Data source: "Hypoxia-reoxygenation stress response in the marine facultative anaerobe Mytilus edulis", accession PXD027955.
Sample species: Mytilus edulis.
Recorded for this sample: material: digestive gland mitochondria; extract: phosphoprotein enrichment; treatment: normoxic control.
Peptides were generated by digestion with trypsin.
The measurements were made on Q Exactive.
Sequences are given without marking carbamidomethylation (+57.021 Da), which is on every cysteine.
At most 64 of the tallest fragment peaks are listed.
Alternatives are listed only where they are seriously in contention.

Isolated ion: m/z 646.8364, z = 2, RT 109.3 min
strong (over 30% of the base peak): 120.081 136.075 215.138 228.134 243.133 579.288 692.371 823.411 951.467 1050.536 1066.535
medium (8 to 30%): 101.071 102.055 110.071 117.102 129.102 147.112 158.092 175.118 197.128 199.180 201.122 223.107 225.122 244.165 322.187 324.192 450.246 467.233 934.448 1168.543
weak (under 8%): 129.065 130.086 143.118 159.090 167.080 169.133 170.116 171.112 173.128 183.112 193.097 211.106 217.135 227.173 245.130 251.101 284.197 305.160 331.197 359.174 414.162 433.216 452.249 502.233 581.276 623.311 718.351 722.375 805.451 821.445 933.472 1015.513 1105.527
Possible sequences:
* EIVQMIEQFR, probability 0.99
Modified residues: none | Chemical formula: C57H93N15O17S | Matched intensity: 68% | Bonds covered: 8 of 9 | Order not fixed by the main ion series: E1-I2
Peaks accounted for:
y1: 175.12
y2: 322.19
y3: 450.25
y4: 579.29
y5: 692.37
y6: 823.41
y7: 951.47
y8: 1050.54
b2: 243.13
y1-NH3: 158.09
y2-NH3: 305.16
y3-NH3: 433.22
y7-NH3: 934.45
y7-H2O++: 467.23
b2-H2O: 225.12
b3-H2O: 324.19
b4-H2O: 452.25
a1: 102.06
a2: 215.14
int. MI-CO: 217.14
int. VQ: 228.13
int. MI: 245.13
int. VQM: 359.17
int. QMIE: 502.23
imm Q: 101.07
imm F: 120.08